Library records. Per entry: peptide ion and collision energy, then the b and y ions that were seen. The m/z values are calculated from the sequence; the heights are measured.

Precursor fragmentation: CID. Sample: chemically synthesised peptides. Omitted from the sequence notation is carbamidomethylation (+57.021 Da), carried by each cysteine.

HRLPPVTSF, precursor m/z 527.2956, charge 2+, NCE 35
#1 166.086 <123> "y1"
#2 252.656 <30> "b4^2+"
#3 253.118 <349> "y2"
#4 294.167 <368> "b2"
#5 301.182 <75> "b5^2+"
#6 350.716 <213> "b6^2+"
#7 354.166 <227> "y3"
#8 401.240 <708> "b7^2+"
#9 407.251 <312> "b3"
#10 444.756 <700> "b8^2+"
#11 453.234 <53> "y4"
#12 504.304 <248> "b4"
#13 550.287 <103> "y5"
#14 601.357 <27> "b5"
#15 647.340 <374> "y6"
#16 700.425 <999> "b6"
#17 760.424 <324> "y7"
#18 801.473 <296> "b7"
#19 888.505 <67> "b8"
#20 916.525 <37> "y8"

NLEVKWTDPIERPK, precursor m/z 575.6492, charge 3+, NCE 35
#1 228.134 <88> "b2"
#2 244.166 <8> "y2"
#3 265.158 <1> "y4^2+"
#4 357.177 <67> "b3"
#5 370.227 <724> "y6^2+"
#6 400.267 <41> "y3"
#7 427.740 <53> "y7^2+"
#8 436.237 <4> "b7^2+"
#9 456.245 <25> "b4"
#10 478.264 <25> "y8^2+"
#11 529.309 <196> "y4"
#12 542.277 <26> "b9^2+"
#13 584.340 <9> "b5"
#14 598.819 <9> "b10^2+"
#15 635.351 <106> "y10^2+"
#16 642.393 <75> "y5"
#17 663.340 <6> "b11^2+"
#18 684.885 <181> "y11^2+"
#19 739.446 <212> "y6"
#20 741.391 <71> "b12^2+"
#21 749.407 <999> "y12^2+"
#22 770.420 <17> "b6"
#23 789.917 <28> "b13^2+"
#24 805.949 <70> "y13^2+"
#25 854.473 <33> "y7"
#26 871.467 <20> "b7"
#27 955.521 <12> "y8"
#28 986.494 <208> "b8"
#29 1083.547 <5> "b9"
#30 1141.600 <8> "y9"
#31 1196.631 <1> "b10"
#32 1269.695 <1> "y10"
#33 1325.674 <1> "b11"

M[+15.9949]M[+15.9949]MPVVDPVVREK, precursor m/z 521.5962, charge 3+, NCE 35
#1 147.113 <1> "y1"
#2 266.166 <3> "y4^2+"
#3 276.155 <19> "y2"
#4 295.078 <110> "b2"
#5 364.227 <999> "y6^2+"
#6 421.740 <164> "y7^2+"
#7 426.119 <110> "b3"
#8 432.257 <42> "y3"
#9 471.274 <56> "y8^2+"
#10 531.325 <165> "y4"
#11 569.335 <962> "y10^2+"
#12 622.240 <203> "b5"
#13 630.393 <82> "y5"
#14 634.855 <502> "y11^2+"
#15 644.317 <11> "b11^2+"
#16 708.373 <89> "y12^2+"
#17 708.838 <89> "b12^2+"
#18 721.308 <93> "b6"
#19 727.446 <263> "y6"
#20 836.335 <297> "b7"
#21 842.473 <60> "y7"
#22 933.388 <1> "b8"
#23 941.541 <20> "y8"
#24 1032.456 <4> "b9"
#25 1040.610 <2> "y9"
#26 1137.663 <1> "y10"
#27 1287.626 <1> "b11"

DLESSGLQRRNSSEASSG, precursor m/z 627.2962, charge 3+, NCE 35
#1 229.118 <70> "b2"
#2 250.103 <19> "y3"
#3 321.140 <12> "y4"
#4 358.161 <43> "b3"
#5 445.193 <14> "b4"
#6 450.183 <11> "y5"
#7 493.749 <10> "b9^2+"
#8 525.750 <29> "y10^2+"
#9 532.225 <28> "b5"
#10 537.215 <12> "y6"
#11 571.799 <27> "b10^2+"
#12 589.246 <128> "b6"
#13 628.821 <1> "b11^2+"
#14 646.321 <13> "y12^2+"
#15 672.337 <23> "b12^2+"
#16 674.832 <64> "y13^2+"
#17 702.330 <18> "b7"
#18 715.853 <37> "b13^2+"
#19 718.348 <71> "y14^2+"
#20 738.290 <7> "y8"
#21 761.864 <330> "y15^2+"
#22 780.374 <197> "b14^2+"
#23 815.893 <456> "b15^2+"
#24 826.385 <782> "y16^2+"
#25 830.389 <11> "b8"
#26 859.409 <999> "b16^2+"
#27 894.391 <19> "y9"
#28 902.925 <121> "b17^2+"
#29 986.490 <1> "b9"
#30 1050.492 <5> "y10"
#31 1142.591 <1> "b10"
#32 1256.634 <1> "b11"

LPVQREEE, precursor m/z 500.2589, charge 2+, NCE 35
#1 148.060 <14> "y1"
#2 211.144 <62> "b2"
#3 277.103 <7> "y2"
#4 297.690 <2> "b5^2+"
#5 310.213 <28> "b3"
#6 345.656 <2> "y5^2+"
#7 362.211 <8> "b6^2+"
#8 395.190 <83> "y6^2+"
#9 406.146 <3> "y3"
#10 426.732 <118> "b7^2+"
#11 438.271 <22> "b4"
#12 443.717 <999> "y7^2+"
#13 562.247 <63> "y4"
#14 594.372 <16> "b5"
#15 690.305 <148> "y5"
#16 723.415 <34> "b6"
#17 789.374 <234> "y6"
#18 852.457 <57> "b7"
#19 886.427 <131> "y7"

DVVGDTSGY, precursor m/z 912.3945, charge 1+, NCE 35
#1 314.171 <26> "b3"
#2 326.135 <33> "y3"
#3 371.193 <47> "b4"
#4 427.182 <98> "y4"
#5 486.219 <118> "b5"
#6 542.209 <78> "y5"
#7 587.267 <524> "b6"
#8 599.231 <434> "y6"
#9 674.299 <472> "b7"
#10 698.299 <999> "y7"
#11 731.321 <531> "b8"
#12 797.368 <18> "y8"

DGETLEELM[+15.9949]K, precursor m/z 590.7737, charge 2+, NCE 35
#1 173.056 <20> "b2"
#2 294.148 <92> "y2"
#3 302.098 <171> "b3"
#4 333.162 <2> "y5^2+"
#5 403.146 <245> "b4"
#6 407.232 <130> "y3"
#7 440.228 <30> "y7^2+"
#8 504.750 <106> "y8^2+"
#9 516.230 <315> "b5"
#10 533.260 <67> "y9^2+"
#11 536.275 <426> "y4"
#12 645.273 <181> "b6"
#13 665.317 <999> "y5"
#14 774.315 <94> "b7"
#15 778.401 <489> "y6"
#16 879.449 <723> "y7"
#17 887.399 <92> "b8"
#18 1008.492 <22> "y8"
#19 1034.435 <218> "b9"

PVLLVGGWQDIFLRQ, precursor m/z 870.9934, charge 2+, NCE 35
#1 303.178 <110> "y2"
#2 310.213 <193> "b3"
#3 416.262 <110> "y3"
#4 423.297 <249> "b4"
#5 460.253 <1> "y7^2+"
#6 522.365 <253> "b5"
#7 553.293 <3> "y8^2+"
#8 563.330 <448> "y4"
#9 579.386 <101> "b6"
#10 610.315 <5> "y10^2+"
#11 636.408 <69> "b7"
#12 659.849 <19> "y11^2+"
#13 676.414 <139> "y5"
#14 716.391 <21> "y12^2+"
#15 772.933 <51> "y13^2+"
#16 791.441 <160> "y6"
#17 797.959 <625> "b14^2+"
#18 822.467 <110> "y14^2+"
#19 822.487 <110> "b8"
#20 919.500 <210> "y7"
#21 950.546 <92> "b9"
#22 1065.573 <116> "b10"
#23 1105.579 <135> "y8"
#24 1162.600 <334> "y9"
#25 1178.657 <268> "b11"
#26 1219.622 <999> "y10"
#27 1318.690 <331> "y11"
#28 1325.725 <110> "b12"
#29 1431.774 <97> "y12"
#30 1438.809 <118> "b13"
#31 1544.858 <41> "y13"
#32 1594.910 <22> "b14"

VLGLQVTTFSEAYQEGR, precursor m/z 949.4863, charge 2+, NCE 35
#1 270.181 <12> "b3"
#2 361.183 <71> "y3"
#3 383.265 <40> "b4"
#4 470.212 <4> "y8^2+"
#5 489.242 <176> "y4"
#6 511.324 <108> "b5"
#7 543.746 <8> "y9^2+"
#8 594.270 <39> "y10^2+"
#9 610.392 <198> "b6"
#10 644.794 <10> "y11^2+"
#11 652.305 <332> "y5"
#12 694.328 <30> "y12^2+"
#13 711.440 <85> "b7"
#14 723.342 <362> "y6"
#15 758.357 <56> "y13^2+"
#16 812.488 <72> "b8"
#17 814.899 <27> "y14^2+"
#18 843.410 <35> "y15^2+"
#19 852.385 <244> "y7"
#20 899.952 <25> "y16^2+"
#21 939.417 <684> "y8"
#22 959.556 <86> "b9"
#23 1046.588 <40> "b10"
#24 1086.485 <534> "y9"
#25 1175.631 <64> "b11"
#26 1187.533 <502> "y10"
#27 1246.668 <144> "b12"
#28 1288.580 <999> "y11"
#29 1387.649 <420> "y12"
#30 1409.731 <81> "b13"
#31 1515.707 <224> "y13"
#32 1537.790 <60> "b14"
#33 1628.792 <5> "y14"
#34 1666.832 <51> "b15"
#35 1685.813 <30> "y15"
#36 1723.854 <15> "b16"
#37 1798.897 <1> "y16"

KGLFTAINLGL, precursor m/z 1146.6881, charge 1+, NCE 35
#1 416.250 <5> "y4"
#2 446.276 <36> "b4"
#3 529.334 <55> "y5"
#4 547.324 <54> "b5"
#5 600.372 <61> "y6"
#6 618.361 <135> "b6"
#7 701.419 <14> "y7"
#8 731.445 <515> "b7"
#9 845.488 <253> "b8"
#10 848.488 <18> "y8"
#11 958.572 <999> "b9"
#12 961.572 <11> "y9"
#13 1015.594 <337> "b10"
#14 1018.593 <38> "y10"

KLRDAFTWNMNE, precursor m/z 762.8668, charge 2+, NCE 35
#1 242.186 <18> "b2"
#2 262.103 <72> "y2"
#3 393.144 <69> "y3"
#4 398.287 <46> "b3"
#5 507.187 <69> "y4"
#6 509.777 <24> "b8^2+"
#7 513.314 <289> "b4"
#8 566.799 <134> "b9^2+"
#9 584.352 <102> "b5"
#10 632.319 <301> "b10^2+"
#11 642.277 <29> "y10^2+"
#12 689.340 <999> "b11^2+"
#13 693.266 <104> "y5"
#14 698.819 <229> "y11^2+"
#15 731.420 <472> "b6"
#16 794.314 <85> "y6"
#17 832.468 <123> "b7"
#18 941.382 <25> "y7"
#19 1012.419 <87> "y8"
#20 1018.547 <408> "b8"
#21 1127.446 <20> "y9"
#22 1132.590 <223> "b9"
#23 1263.630 <180> "b10"
#24 1283.547 <45> "y10"
#25 1377.673 <16> "b11"
#26 1396.631 <62> "y11"

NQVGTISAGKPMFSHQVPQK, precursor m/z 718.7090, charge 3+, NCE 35
#1 243.109 <129> "b2"
#2 275.171 <6> "y2"
#3 300.179 <11> "y5^2+"
#4 342.177 <117> "b3"
#5 368.709 <5> "y6^2+"
#6 372.224 <69> "y3"
#7 399.199 <23> "b4"
#8 412.225 <9> "y7^2+"
#9 471.293 <34> "y4"
#10 485.759 <19> "y8^2+"
#11 500.246 <27> "b5"
#12 527.288 <9> "b11^2+"
#13 551.279 <13> "y9^2+"
#14 592.808 <13> "b12^2+"
#15 599.351 <82> "y5"
#16 599.805 <82> "y10^2+"
#17 613.330 <41> "b6"
#18 663.853 <44> "y11^2+"
#19 666.342 <28> "b13^2+"
#20 692.364 <83> "y12^2+"
#21 700.362 <35> "b7"
#22 709.858 <205> "b14^2+"
#23 727.882 <36> "y13^2+"
#24 736.410 <22> "y6"
#25 771.398 <328> "y14^2+"
#26 771.400 <328> "b8"
#27 778.388 <22> "b15^2+"
#28 823.442 <22> "y7"
#29 827.940 <170> "y15^2+"
#30 828.421 <170> "b9"
#31 842.417 <90> "b16^2+"
#32 878.464 <144> "y16^2+"
#33 891.951 <80> "b17^2+"
#34 906.975 <999> "y17^2+"
#35 940.478 <2> "b18^2+"
#36 956.509 <856> "y18^2+"
#37 956.516 <856> "b10"
#38 970.510 <15> "y8"
#39 1004.507 <30> "b19^2+"
#40 1053.569 <2> "b11"
#41 1101.551 <4> "y9"
#42 1184.609 <3> "b12"
#43 1198.604 <42> "y10"
#44 1326.699 <1> "y11"
#45 1331.678 <1> "b13"
#46 1383.720 <2> "y12"
#47 1418.710 <1> "b14"
#48 1454.757 <2> "y13"
#49 1541.789 <5> "y14"
#50 1555.769 <1> "b15"

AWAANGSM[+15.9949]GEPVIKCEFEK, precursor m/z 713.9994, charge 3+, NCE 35
#1 212.116 <7> "y3^2+"
#2 258.124 <102> "b2"
#3 276.155 <10> "y2"
#4 329.161 <62> "b3"
#5 356.652 <26> "y5^2+"
#6 400.198 <50> "b4"
#7 420.700 <12> "y6^2+"
#8 423.224 <13> "y3"
#9 477.242 <11> "y7^2+"
#10 514.241 <28> "b5"
#11 552.266 <21> "y4"
#12 571.262 <20> "b6"
#13 575.302 <119> "y9^2+"
#14 639.824 <57> "y10^2+"
#15 658.294 <34> "b7"
#16 668.334 <72> "y11^2+"
#17 741.852 <49> "y12^2+"
#18 785.368 <67> "y13^2+"
#19 794.866 <12> "b15^2+"
#20 805.330 <18> "b8"
#21 813.879 <224> "y14^2+"
#22 840.392 <18> "y6"
#23 859.387 <16> "b16^2+"
#24 862.351 <57> "b9"
#25 870.900 <319> "y15^2+"
#26 906.419 <407> "y16^2+"
#27 932.921 <44> "b17^2+"
#28 941.937 <999> "y17^2+"
#29 953.476 <17> "y7"
#30 991.394 <18> "b10"
#31 997.443 <46> "b18^2+"
#32 1034.977 <3> "y18^2+"
#33 1052.544 <7> "y8"
#34 1088.447 <3> "b11"
#35 1149.597 <10> "y9"
#36 1187.515 <3> "b12"
#37 1300.599 <4> "b13"
#38 1335.661 <2> "y11"

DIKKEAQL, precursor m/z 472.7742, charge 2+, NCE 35
#1 132.102 <1> "y1"
#2 229.118 <61> "b2"
#3 243.158 <65> "b4^2+"
#4 260.160 <25> "y2"
#5 307.679 <4> "b5^2+"
#6 331.198 <21> "y3"
#7 343.198 <24> "b6^2+"
#8 357.213 <34> "b3"
#9 358.719 <211> "y6^2+"
#10 407.227 <155> "b7^2+"
#11 415.261 <999> "y7^2+"
#12 460.240 <71> "y4"
#13 485.308 <18> "b4"
#14 588.335 <203> "y5"
#15 614.351 <39> "b5"
#16 685.388 <110> "b6"
#17 716.430 <205> "y6"
#18 813.446 <70> "b7"
#19 829.514 <5> "y7"